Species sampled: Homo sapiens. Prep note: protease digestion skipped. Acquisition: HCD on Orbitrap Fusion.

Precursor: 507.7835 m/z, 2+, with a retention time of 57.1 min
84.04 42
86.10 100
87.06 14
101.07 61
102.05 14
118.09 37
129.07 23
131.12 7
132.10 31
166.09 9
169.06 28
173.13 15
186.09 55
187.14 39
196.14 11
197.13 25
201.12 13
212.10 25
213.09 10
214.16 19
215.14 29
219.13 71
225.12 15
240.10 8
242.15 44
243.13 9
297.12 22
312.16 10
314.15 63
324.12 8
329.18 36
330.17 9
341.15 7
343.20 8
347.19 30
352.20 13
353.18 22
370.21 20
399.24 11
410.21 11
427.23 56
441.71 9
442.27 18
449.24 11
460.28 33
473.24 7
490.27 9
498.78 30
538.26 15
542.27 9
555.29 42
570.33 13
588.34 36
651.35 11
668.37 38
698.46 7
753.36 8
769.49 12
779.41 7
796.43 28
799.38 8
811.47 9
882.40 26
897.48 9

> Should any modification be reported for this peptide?
The answer is no.

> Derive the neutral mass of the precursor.
1013.552 Da, obtained as 2 × (m/z − 1.00728).

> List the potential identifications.
GQQIQIQTV, 0.99

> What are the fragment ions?
immonium Q-NH3 at 84.04 | immonium L/I at 86.10 | immonium Q at 101.07 | y1 at 118.09 | b2-NH3 at 169.06 | b2 at 186.09 | y2-H2O at 201.12 | internal QI-CO at 214.16 | y2 at 219.13 | internal QI at 242.15 | b3-NH3 at 297.12 | b3 at 314.15 | y3-H2O at 329.18 | y3-NH3 at 330.17 | internal IQT at 343.20 | y3 at 347.19 | internal QQI at 370.21 | a4 at 399.24 | b4-NH3 at 410.21 | b4 at 427.23 | y4-H2O at 442.27 | y4 at 460.28 | p-H2O^2 at 498.78 | b5-NH3 at 538.26 | b5 at 555.29 | y5-H2O at 570.33 | y5 at 588.34 | b6-NH3 at 651.35 | b6 at 668.37 | b7-NH3 at 779.41 | b7 at 796.43 | y7-H2O at 811.47 | b8 at 897.48